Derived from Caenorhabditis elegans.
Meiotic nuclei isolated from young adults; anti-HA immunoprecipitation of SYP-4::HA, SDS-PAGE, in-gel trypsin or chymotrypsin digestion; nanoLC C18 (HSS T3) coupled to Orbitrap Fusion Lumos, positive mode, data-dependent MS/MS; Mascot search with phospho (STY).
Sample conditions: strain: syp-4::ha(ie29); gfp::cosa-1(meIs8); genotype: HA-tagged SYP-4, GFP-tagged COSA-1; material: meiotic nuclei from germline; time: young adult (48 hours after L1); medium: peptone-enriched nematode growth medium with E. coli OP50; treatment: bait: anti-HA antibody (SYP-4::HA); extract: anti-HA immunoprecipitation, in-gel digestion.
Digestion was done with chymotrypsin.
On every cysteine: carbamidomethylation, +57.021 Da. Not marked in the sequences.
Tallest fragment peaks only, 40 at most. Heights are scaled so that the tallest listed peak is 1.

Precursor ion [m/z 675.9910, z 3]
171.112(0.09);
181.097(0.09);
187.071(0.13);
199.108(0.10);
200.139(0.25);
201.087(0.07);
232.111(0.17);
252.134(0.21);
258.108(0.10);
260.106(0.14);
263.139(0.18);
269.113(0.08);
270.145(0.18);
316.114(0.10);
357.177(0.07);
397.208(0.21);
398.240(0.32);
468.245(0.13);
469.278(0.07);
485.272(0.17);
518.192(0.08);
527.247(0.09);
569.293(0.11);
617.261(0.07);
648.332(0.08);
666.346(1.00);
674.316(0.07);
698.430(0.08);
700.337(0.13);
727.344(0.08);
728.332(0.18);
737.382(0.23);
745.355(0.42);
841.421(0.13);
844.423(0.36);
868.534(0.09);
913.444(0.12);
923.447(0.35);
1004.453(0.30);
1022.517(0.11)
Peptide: VKMADEAVCVGEAPTAKSY
How sure: near certain
Next best: none found
Mods: only the fixed ones | Formula: C86H140N22O30S2 | Theoretical neutral mass: 2024.9547 Da | Precursor mass error: -1.7 ppm | Share of listed intensity explained: 84% | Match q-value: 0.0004 | From protein: Propionyl-CoA carboxylase alpha chain, mitochondrial (pcca-1, Q19842) | Location: 89-107 | Peptide ends: one end was not made by the enzyme | Order taken from the database: V1-E6, G11-E12, S18-Y19
Marked peaks: 666.346 [y6] | 745.355 [b7] | 844.423 [b8] | 923.447 [y9] | 398.240 [int PTAK] | 1004.453 [b9] | 200.139 [int AK] | 737.382 [y7] | 252.134 [int APT-H2O] | 397.208 [y3] | 270.145 [int APT] | 728.332 [b7-NH3] | 232.111 [int VC-CO] | 485.272 [int PTAKS] | 260.106 [int VC] | 468.245 [y4] | 187.071 [int AD] | 569.293 [y5] | 1022.517 [y10] | 258.108 [int GEA] | 199.108 [y3++] | 316.114 [int ADE] | 171.112 [int AV] | 727.344 [b7-H2O] | 648.332 [y6-H2O] | 269.113 [y2] | 674.316 [b6] | 357.177 [int VGEA] | 201.087 [int EA]